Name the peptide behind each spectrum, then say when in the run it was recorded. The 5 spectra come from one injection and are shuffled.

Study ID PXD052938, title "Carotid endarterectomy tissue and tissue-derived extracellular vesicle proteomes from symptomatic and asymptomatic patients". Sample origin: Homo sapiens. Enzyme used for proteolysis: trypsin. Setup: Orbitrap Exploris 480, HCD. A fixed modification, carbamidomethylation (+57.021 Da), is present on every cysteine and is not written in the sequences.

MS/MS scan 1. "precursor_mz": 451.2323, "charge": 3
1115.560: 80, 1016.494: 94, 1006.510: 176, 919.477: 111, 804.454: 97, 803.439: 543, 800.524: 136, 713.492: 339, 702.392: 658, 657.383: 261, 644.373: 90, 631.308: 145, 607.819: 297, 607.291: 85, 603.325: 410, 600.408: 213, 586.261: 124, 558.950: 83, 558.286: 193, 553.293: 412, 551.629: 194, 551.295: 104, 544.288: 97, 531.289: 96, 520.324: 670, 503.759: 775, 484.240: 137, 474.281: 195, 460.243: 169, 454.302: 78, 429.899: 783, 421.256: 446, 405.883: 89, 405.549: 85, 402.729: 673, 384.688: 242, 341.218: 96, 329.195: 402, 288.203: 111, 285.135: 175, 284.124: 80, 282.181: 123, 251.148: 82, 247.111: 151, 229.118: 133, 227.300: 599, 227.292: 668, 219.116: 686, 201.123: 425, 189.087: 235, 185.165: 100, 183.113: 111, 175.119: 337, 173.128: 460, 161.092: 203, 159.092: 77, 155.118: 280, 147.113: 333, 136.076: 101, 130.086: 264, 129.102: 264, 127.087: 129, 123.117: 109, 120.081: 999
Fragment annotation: imm. F = 120.081 | y1+ = 175.119 | b2-CH4SO+ = 183.113 | a2+ = 219.116 | b2+ = 247.111 | b3-CH4SO+ = 282.181 | y5++ = 329.195 | y6++ = 402.729 | y3+ = 421.256 | p-CH4SO+++ = 429.899 | y7++ = 460.243 | b5-CH4SO+ = 484.240 | y8++ = 503.759 | y4+ = 520.324 | y9-H2O++ = 544.288 | y9++ = 553.293 | b6-CH4SO+ = 631.308 | y5+ = 657.383 | y6+ = 804.454 | y7+ = 919.477 | y8+ = 1006.510
Best hit: M(+15.99)VVSDFHVFVR
Confidence in the match: 99%
tR = 43.3 min

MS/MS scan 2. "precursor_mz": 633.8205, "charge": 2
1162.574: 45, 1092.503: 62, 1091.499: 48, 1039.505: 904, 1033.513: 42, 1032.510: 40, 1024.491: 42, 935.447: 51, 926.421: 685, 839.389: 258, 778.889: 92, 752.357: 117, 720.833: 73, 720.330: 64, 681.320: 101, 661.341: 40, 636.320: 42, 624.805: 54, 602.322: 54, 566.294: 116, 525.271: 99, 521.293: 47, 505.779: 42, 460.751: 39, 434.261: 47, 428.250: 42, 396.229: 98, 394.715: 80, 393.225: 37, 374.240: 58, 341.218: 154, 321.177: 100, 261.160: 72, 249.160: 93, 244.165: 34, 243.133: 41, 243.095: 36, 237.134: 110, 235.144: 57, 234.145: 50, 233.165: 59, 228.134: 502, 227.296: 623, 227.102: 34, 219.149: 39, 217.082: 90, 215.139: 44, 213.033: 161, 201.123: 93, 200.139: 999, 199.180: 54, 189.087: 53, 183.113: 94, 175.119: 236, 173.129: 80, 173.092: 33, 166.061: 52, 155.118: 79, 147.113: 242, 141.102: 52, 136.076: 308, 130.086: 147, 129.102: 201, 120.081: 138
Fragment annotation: imm. Y = 136.076 | int(LS-CO) = 173.129 | y1+ = 175.119 | int(LS-H2O) = 183.113 | a2+ = 200.139 | int(LS) = 201.123 | b2+ = 228.134 | b3+ = 341.218 | b4+ = 428.250 | y4+ = 566.294 | y5+ = 681.320 | y6+ = 752.357 | y7+ = 839.389 | y8+ = 926.421 | y9+ = 1039.505
Best hit: NILSSADYVER
Confidence in the match: 99%
tR = 40.2 min

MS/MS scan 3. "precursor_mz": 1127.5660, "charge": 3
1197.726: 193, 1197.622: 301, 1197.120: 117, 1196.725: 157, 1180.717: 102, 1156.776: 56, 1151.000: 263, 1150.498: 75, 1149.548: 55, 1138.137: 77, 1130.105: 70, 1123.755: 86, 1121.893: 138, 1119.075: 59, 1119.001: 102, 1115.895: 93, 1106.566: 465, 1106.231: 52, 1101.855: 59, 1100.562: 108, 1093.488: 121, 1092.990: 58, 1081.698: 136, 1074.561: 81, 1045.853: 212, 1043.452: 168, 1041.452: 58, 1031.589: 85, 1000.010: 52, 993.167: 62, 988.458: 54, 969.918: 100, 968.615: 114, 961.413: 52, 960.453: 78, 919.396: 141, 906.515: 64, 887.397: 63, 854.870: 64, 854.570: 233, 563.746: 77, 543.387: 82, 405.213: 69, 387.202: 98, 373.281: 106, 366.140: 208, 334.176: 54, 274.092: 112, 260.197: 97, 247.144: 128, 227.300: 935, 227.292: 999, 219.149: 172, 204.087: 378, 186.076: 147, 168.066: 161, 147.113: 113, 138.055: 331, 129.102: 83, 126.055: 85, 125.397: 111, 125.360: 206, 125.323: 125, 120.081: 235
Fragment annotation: imm. F = 120.081 | y1-H2O+ = 129.102 | y1+ = 147.113 | a2+ = 219.149 | b2+ = 247.144 | y2+ = 260.197 | b3+ = 334.176 | y3+ = 373.281 | b4-H2O+ = 387.202 | b4+ = 405.213 | y5+ = 543.387 | y8+ = 854.570 | b15++ = 854.870 | b16++ = 919.396 | b17-NH3++ = 961.413 | y9+ = 968.615 | b17++ = 969.918 | b9+ = 988.458 | b18++ = 1043.452 | y10+ = 1081.698 | b19++ = 1092.990 | b19++ 13C = 1093.488 | p-CH4SO+++ = 1106.231 | p-NH3+++ = 1121.893 | b20++ = 1150.498 | y11+ = 1196.725 | y21++ = 1197.120 | y21++ 13C = 1197.622 | y11+ 13C = 1197.726
Best hit: FVSAIEGM(+15.99)HPNQEDHETFVDINPLTGIILK
Confidence in the match: 99%
tR = 70.4 min

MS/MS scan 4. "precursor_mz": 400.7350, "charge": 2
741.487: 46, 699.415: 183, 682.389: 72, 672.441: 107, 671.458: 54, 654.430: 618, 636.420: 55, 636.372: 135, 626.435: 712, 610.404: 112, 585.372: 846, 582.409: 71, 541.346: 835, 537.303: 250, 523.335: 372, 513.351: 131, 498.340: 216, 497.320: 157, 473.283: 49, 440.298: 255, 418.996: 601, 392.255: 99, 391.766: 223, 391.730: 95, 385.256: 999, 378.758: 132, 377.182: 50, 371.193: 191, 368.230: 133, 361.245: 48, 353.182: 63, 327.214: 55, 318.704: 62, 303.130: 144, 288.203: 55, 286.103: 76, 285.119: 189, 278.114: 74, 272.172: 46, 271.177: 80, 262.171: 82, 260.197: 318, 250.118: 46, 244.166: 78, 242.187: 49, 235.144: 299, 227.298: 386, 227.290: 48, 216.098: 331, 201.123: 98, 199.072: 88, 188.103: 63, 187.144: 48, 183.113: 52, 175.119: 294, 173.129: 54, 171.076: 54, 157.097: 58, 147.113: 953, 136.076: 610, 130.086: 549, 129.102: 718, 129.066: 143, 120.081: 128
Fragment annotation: y1+ = 175.119 | a2+ = 188.103 | b2-NH3+ = 199.072 | b2+ = 216.098 | y2-NH3+ = 271.177 | b3-H2O+ = 285.119 | b3-NH3+ = 286.103 | y2+ = 288.203 | b3+ = 303.130 | y3-NH3+ = 368.230 | y3+ = 385.256 | p-H2O++ = 391.730 | y4+ = 498.340 | y5+ = 585.372 | y6-NH3+ = 682.389 | y6+ = 699.415
Best hit: TNSLPLR
Confidence in the match: 99%
tR = 17.6 min

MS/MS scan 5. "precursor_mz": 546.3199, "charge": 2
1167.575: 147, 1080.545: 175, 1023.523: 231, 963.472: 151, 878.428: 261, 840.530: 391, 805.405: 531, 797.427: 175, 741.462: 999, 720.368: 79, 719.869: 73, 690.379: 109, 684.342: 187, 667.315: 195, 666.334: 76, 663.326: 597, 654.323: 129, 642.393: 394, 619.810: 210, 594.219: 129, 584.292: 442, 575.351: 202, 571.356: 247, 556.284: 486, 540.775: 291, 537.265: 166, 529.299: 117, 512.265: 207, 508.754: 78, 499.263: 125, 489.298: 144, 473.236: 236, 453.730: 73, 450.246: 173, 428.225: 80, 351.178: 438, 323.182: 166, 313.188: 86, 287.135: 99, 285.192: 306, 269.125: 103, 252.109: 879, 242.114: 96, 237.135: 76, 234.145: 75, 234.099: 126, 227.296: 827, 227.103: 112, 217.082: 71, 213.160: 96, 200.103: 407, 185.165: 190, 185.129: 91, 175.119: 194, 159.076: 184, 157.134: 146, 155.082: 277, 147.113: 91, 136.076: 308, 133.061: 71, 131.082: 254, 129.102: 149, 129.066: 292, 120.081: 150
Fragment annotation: y1+ = 175.119 | b3-H2O+ = 234.099 | b3+ = 252.109 | y6-NH3++ = 313.188 | a4+ = 323.182 | b4+ = 351.178 | b5+ = 450.246 | y9++ = 489.298 | y5+ = 571.356 | y6+ = 642.393 | y7+ = 741.462 | y8+ = 840.530
Best hit: GGHVVAPVLSR
Confidence in the match: 99%
Another precursor seems to contribute: AGAISASGPELQGAGHSK [z=3] - b2+ = 129.066 | y1+ = 147.113 | b3+ = 200.103 | y2+ = 234.145 | y4+ = 428.225 | y5+ = 499.263 | y6+ = 556.284 | y7+ = 684.342 | y8+ = 797.427 | y10+ = 1023.523 | y11+ = 1080.545 | y12+ = 1167.575
tR = 17.2 min